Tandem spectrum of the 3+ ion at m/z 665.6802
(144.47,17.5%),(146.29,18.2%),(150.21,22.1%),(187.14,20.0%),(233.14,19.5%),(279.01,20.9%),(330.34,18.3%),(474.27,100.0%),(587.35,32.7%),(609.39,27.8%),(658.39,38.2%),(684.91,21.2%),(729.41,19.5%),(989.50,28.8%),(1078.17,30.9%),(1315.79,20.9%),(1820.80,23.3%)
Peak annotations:
mz,ion
474.27,y4
587.35,y5
658.39,y6
729.41,y7
989.50,y9
ID: GFFEELIGLMEAALGLER
Confidence: strong, 90%
PTMs: none
Elemental formula: C91H143N21O27S
Theoretical neutral mass: 1994.0183 Da
Error: +0.2 ppm
Intensity explained: 46%
Backbone bonds with an ion: 5 of 17
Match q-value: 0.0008
Species: Nematostella vectensis

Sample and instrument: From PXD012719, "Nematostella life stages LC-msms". Sample source (organism): Nematostella vectensis. The peptides result from digestion with trypsin. MS instrument: Q Exactive. Fragment m/z values are singly charged equivalents where a charge could be assigned, and as recorded otherwise.